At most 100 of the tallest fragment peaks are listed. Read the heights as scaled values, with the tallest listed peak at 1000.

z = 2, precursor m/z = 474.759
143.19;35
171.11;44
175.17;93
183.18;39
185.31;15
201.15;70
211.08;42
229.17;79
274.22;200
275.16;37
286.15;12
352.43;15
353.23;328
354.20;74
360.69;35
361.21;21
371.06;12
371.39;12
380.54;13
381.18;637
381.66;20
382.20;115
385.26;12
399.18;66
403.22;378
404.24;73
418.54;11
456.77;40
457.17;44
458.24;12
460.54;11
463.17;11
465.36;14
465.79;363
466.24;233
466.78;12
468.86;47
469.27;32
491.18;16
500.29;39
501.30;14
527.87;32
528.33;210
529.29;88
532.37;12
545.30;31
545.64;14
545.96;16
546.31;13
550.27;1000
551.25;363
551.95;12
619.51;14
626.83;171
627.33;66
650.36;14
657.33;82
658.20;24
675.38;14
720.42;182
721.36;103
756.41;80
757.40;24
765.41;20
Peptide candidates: {"EVGLFEVR": 0.99}
Mods: none | Calculated mass: 947.5076 Da
Assigned peaks: 175.17 -> y1+, 274.22 -> y2+, 403.22 -> y3+, 550.27 -> y4+, 720.42 -> y6+, 360.69 -> y6++, 229.17 -> b2+, 399.18 -> b4+, 211.08 -> b2-H2O+, 381.18 -> b4-H2O+, 528.33 -> b5-H2O+, 657.33 -> b6-H2O+, 756.41 -> b7-H2O+, 201.15 -> a2+, 465.79 -> p-H2O++, 404.24 -> y3+ isotope, 529.29 -> b5-H2O+ isotope, 551.25 -> y4+ isotope, 658.20 -> b6-H2O+ isotope, 721.36 -> y6+ isotope, 757.40 -> b7-H2O+ isotope

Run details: Organism of origin: Prymnesium parvum. Recorded for this sample: strain: 12B1; material: lyophilized cell pellet; extract: tryptic peptides (urea/SDS lysate). Digestion protease: trypsin. MS/MS on Orbitrap Fusion, fragmentation by CID. Fragments were measured at unit resolution, so match them within 0.5 m/z.